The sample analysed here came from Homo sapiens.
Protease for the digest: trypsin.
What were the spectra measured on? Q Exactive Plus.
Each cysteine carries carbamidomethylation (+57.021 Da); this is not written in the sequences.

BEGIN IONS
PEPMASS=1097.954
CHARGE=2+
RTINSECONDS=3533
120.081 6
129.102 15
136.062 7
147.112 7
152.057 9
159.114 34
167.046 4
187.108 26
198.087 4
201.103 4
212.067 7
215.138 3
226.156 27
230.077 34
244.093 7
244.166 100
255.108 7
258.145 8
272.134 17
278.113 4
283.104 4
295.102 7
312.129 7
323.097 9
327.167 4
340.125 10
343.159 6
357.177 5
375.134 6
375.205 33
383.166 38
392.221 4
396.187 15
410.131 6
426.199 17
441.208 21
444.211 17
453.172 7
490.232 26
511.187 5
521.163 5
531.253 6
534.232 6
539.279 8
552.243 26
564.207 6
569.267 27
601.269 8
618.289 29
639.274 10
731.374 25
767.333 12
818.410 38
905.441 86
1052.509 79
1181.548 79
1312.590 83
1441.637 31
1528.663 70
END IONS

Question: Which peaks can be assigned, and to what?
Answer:
147.112	y1
244.166	y2
375.205	y3
490.232	y4
618.289	y5
731.374	y6
818.410	y7
905.441	y8
1052.509	y9
1181.548	y10
1312.590	y11
1441.637	y12
1528.663	y13
187.108	b2
258.145	b3
129.102	y1-H2O
226.156	y2-H2O
601.269	y5-NH3
327.167	b4-H3PO4
441.208	b5-H3PO4
569.267	b6-H3PO4
159.114	a2
244.093	internal-QD
357.177	internal-LQD
375.134	internal-QDM
444.211	internal-SLQD
120.081	imm(F)

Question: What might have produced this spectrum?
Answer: SVAS[Phospho]NQSEMEFSSLQDMPK (prob. 0.99)

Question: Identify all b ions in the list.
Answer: b2 and b3.

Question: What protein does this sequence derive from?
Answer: Cell cycle and apoptosis regulator protein 2 (CCAR2, Q8N163), residues 675 to 693.